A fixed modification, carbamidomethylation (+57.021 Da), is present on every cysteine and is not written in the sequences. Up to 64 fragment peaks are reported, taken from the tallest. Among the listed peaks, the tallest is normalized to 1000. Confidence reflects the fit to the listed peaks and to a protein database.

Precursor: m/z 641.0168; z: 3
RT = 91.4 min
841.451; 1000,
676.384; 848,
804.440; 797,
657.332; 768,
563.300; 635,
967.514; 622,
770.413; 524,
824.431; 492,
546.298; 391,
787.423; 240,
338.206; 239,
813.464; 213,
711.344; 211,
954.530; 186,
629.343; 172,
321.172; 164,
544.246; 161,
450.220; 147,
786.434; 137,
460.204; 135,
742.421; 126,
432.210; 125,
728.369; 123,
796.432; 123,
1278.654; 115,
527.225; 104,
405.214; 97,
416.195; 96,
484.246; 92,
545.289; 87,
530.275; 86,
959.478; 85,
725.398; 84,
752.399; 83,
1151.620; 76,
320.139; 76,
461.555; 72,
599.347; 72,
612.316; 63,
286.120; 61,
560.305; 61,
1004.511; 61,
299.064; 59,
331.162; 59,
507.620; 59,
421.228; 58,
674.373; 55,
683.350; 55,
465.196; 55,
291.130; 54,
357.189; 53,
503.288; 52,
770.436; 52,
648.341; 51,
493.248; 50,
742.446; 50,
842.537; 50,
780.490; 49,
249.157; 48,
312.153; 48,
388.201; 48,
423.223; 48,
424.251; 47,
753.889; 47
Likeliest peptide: LPFGNQLALYQILESSK (confidence 99%)
Mods: none; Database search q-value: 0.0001
Fragment ions:
- y3, 321.172
- y4, 450.220
- y5, 563.300
- y6, 676.384
- y7, 804.440
- y8, 967.514
- y10, 1151.620
- b6, 657.332
- b7, 770.413
- b8, 841.451
- b9, 954.530
- y4-H2O, 432.210
- y5-H2O, 545.289
- y7-H2O, 786.434
- y7-NH3, 787.423
- b7-H2O, 752.399
- b8-NH3, 824.431
- a7, 742.421
- internal LYQ, 405.214
- internal PFGNQ, 544.246

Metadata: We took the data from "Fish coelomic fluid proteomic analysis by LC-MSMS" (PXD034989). The protease here was trypsin. The mass spectrometer was timsTOF Pro.